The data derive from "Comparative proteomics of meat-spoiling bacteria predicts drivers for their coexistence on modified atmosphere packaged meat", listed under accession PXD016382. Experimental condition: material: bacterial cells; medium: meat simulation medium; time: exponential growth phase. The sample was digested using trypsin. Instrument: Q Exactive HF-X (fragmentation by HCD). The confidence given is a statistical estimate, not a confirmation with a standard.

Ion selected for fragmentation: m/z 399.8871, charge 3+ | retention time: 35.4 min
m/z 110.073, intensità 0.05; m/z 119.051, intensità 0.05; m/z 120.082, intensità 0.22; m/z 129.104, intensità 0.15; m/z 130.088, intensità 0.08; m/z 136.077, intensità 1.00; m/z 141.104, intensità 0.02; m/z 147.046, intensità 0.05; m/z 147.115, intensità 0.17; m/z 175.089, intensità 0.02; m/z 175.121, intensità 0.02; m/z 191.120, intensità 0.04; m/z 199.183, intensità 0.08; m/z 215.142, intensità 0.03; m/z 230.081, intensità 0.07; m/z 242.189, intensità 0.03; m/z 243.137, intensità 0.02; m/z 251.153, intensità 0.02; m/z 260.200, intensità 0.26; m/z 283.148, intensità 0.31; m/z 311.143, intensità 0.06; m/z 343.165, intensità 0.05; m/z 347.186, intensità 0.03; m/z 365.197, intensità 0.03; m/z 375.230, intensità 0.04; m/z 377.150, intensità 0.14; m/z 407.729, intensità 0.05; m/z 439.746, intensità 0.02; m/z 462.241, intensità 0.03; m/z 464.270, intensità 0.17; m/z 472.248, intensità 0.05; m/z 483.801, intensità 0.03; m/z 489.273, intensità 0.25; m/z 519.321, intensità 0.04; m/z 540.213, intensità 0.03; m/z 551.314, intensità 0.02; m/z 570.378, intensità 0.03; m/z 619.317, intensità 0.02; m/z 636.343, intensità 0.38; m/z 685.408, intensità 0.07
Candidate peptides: {"HLNVPIETM[Oxidation]K": "90%"}
Modifications: oxidation on M9
Formula: C52H88N14O16S
Theoretical neutral mass: 1196.6223 Da
Mass error: +14.3 ppm
Cleavages seen: 4 of 9
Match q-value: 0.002
Neutral mass: 1196.639 Da
Marked peaks: 147.115 y1 | 464.270 b4 | 129.104 y1-18 | 130.088 y1-17 | 110.073 immonium H | 347.186 b3-18 | 365.197 b3 | 251.153 b2 | 619.317 y5-18